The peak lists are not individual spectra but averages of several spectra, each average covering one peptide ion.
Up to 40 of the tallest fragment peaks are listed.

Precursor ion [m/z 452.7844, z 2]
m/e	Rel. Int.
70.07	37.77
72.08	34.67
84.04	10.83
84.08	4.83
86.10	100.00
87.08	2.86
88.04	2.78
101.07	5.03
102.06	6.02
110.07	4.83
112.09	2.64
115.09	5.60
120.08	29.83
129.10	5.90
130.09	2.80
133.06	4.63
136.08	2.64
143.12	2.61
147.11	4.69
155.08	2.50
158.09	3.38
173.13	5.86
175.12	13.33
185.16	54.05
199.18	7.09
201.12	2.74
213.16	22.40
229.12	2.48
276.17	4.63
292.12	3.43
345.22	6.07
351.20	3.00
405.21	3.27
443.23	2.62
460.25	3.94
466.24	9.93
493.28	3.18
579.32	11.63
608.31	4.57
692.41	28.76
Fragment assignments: 175.12 y1 +R, 466.24 y3 +QY, 579.32 y4 +I, 692.41 y5 +L, 213.16 b2 +LV, 158.09 y1-NH3, 185.16 a2, 405.21 int(IQY), 72.08 imm V, 84.04 imm Q-NH3, 86.10 imm L/I, 101.07 imm Q, 112.09 imm R-NH3, 136.08 imm Y
First choice: LVLIQYR (prob. 98%)
Elemental formula: C43H73N11O10
Monoisotopic mass: 903.5542 Da
Matched intensity: 64%
Cleavages seen: 4 of 6
From protein: Undecaprenyl phosphate-alpha-4-amino-4-deoxy-L-arabinose arabinosyl transferase (arnT, P76473)
Protein positions: 542-548
Residues whose order the peaks leave open: L1-V2, Q5-Y6

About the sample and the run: The sample was prepared from Escherichia coli. MS/MS fragmentation: HCD.